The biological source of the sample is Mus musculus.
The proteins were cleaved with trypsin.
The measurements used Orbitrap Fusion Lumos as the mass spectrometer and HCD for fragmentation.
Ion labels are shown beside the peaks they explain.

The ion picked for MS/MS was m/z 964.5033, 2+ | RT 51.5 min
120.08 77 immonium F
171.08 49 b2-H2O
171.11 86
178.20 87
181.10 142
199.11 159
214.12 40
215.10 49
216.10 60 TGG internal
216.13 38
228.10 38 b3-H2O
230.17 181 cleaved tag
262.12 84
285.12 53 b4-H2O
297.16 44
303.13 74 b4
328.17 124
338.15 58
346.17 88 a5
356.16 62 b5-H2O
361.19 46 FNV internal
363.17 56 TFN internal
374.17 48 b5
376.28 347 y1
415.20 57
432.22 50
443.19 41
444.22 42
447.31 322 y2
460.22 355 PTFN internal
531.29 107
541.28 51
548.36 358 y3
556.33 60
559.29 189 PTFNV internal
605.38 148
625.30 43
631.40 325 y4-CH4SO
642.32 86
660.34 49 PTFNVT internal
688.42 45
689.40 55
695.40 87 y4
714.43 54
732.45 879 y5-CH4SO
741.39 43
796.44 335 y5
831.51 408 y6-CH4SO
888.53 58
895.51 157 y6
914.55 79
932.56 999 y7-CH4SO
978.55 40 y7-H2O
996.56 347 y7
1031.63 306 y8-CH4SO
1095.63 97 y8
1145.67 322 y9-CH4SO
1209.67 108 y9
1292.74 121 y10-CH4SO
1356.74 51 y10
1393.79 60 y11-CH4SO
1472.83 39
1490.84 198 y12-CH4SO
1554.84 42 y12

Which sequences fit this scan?
1) STGGAPTFNVTVTM[+15.9949]TAK[+229.1629] | 0.99

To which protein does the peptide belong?
Profilin-1 (Pfn1, P62962), residues 92 to 108.

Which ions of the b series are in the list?
b4 and b5.

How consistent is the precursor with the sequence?
By calculation the m/z is 964.5035, which means an error of -0.2 ppm.